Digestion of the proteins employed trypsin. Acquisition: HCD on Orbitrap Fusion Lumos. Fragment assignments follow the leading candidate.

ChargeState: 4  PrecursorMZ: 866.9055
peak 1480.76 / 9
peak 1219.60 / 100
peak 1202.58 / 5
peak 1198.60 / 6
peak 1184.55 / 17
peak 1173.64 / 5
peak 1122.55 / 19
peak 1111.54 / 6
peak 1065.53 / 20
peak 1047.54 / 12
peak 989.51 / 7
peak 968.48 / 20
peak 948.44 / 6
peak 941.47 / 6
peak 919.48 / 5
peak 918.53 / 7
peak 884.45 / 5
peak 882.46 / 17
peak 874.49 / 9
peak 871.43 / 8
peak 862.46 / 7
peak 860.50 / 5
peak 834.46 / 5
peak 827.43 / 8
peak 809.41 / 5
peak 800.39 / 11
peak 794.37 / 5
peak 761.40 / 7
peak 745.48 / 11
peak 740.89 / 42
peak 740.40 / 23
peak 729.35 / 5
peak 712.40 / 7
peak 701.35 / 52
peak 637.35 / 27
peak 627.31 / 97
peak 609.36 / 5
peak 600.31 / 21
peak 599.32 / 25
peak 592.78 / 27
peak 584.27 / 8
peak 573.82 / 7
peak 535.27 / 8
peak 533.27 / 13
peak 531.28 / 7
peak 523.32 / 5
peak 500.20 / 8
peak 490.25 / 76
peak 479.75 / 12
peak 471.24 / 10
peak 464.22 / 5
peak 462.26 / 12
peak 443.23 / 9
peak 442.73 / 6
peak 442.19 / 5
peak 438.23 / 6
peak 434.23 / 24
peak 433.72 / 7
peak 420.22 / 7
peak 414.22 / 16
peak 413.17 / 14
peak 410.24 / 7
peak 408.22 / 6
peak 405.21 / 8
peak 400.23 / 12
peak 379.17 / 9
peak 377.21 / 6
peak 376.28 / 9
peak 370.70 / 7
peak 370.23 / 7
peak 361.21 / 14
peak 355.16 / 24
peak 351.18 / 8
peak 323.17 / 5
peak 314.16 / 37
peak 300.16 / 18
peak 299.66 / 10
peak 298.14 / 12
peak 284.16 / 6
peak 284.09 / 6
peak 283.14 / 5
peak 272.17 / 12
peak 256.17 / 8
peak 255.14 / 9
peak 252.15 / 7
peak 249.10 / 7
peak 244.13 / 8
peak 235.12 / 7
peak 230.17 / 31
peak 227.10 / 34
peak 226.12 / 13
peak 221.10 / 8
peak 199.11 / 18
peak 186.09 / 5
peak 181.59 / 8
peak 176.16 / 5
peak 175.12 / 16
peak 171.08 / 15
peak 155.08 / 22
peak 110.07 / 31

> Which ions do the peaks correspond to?
  175.12 y1 +R
  272.17 y2 +P
  400.23 y3 +Q
  600.31 y5 +AE
  729.35 y6 +E
  800.39 y7 +A
  871.43 y8 +A
  968.48 y9 +P
  1065.53 y10 +P
  533.27 y10 2+
  1122.55 y11 +G
  1219.60 y12 +P
  361.21 b1 +[TMT6plex]-M
  490.25 b2 +E
  627.31 b3 +H
  314.16 b3 2+
  740.40 b4 +L
  370.70 b4 2+
  827.43 b5 +S
  414.22 b5 2+
  884.45 b6 +G
  442.73 b6 2+
  941.47 b7 +G
  471.24 b7 2+
  535.27 b8 2+ +Q
  1184.55 b9 +D
  592.78 b9 2+
  255.14 y2-NH3
  1202.58 y12-NH3
  809.41 b5-H2O
  405.21 b5-H2O 2+
  433.72 b6-H2O 2+
  584.27 b9-NH3 2+
  462.26 a2
  599.32 a3
  712.40 a4
  155.08 internal PG
  186.09 internal GQ
  199.11 internal PE-CO
  226.12 internal QP
  227.10 internal PE
  235.12 internal HP
  298.14 internal APE
  323.17 internal GPPA
  355.16 internal PEQ
  413.17 internal DAPE
  420.22 internal PGPPA
  442.19 internal SPEQ
  500.20 internal PEADS
  110.07 imm H
  230.17 intact tag

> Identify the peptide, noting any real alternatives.
[TMT6plex]-MEHLSGGQDAPEADSPEQHPGPPAAEAEQPR, secure

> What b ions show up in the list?
b1, b2, b3, b4, b5, b6, b7, b8 and b9.